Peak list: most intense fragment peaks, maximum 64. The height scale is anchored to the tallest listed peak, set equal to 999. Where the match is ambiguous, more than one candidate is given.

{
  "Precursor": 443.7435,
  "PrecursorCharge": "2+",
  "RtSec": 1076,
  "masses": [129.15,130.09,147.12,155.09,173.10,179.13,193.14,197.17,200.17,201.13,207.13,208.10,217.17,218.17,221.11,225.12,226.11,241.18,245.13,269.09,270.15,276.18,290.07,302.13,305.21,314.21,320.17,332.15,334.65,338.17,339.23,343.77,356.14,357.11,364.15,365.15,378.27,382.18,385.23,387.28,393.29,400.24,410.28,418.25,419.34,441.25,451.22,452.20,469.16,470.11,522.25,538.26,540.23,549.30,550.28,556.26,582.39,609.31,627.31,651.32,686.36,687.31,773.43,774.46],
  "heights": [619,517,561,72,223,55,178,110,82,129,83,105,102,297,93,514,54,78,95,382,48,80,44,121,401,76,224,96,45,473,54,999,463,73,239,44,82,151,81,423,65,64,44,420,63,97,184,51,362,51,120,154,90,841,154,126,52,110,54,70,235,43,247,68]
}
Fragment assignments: 147.12 -> y1 +K, 218.17 -> y2 +A, 305.21 -> y3 +S, 418.25 -> y4 +L, 549.30 -> y5 +M, 686.36 -> y6 +H, 343.77 -> y6++, 773.43 -> y7 +S, 387.28 -> y7++, 201.13 -> b2 +LS, 338.17 -> b3 +H, 469.16 -> b4 +M, 582.39 -> b5 +L, 129.15 -> y1-H2O, 200.17 -> y2-H2O, 400.24 -> y4-H2O, 320.17 -> b3-H2O, 451.22 -> b4-H2O, 651.32 -> b6-H2O, 173.10 -> a2, 441.25 -> a4, 419.34 -> y4 isotope, 470.11 -> b4 isotope, 550.28 -> y5 isotope, 687.31 -> y6 isotope, 774.46 -> y7 isotope
Possible identities:
1. LSHMLSAK 0.99
Modified residues: none; Molecular formula: C38H67N11O11S; Theoretical neutral mass: 885.4742 Da; Backbone bonds with an ion: 7 of 7; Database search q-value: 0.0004; Protein: Coatomer subunit beta (COPB1, P53618); Protein's organism: Homo sapiens; Cleavage: one end was not made by the enzyme

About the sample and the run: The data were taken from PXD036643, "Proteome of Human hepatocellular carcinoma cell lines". The sample was obtained from Homo sapiens. Sample conditions: run type: fraction series; strain: HCCLM3; material: cultured cells; health: hepatocellular carcinoma; medium: DMEM with 10% fetal bovine serum; extract: whole-cell lysate tryptic peptides, high-pH reversed-phase fractionated; fraction: 5. The digestion used trypsin. Instrument: Q Exactive HF; fragmentation: HCD. MS2 resolution: low (0.5 m/z tolerance).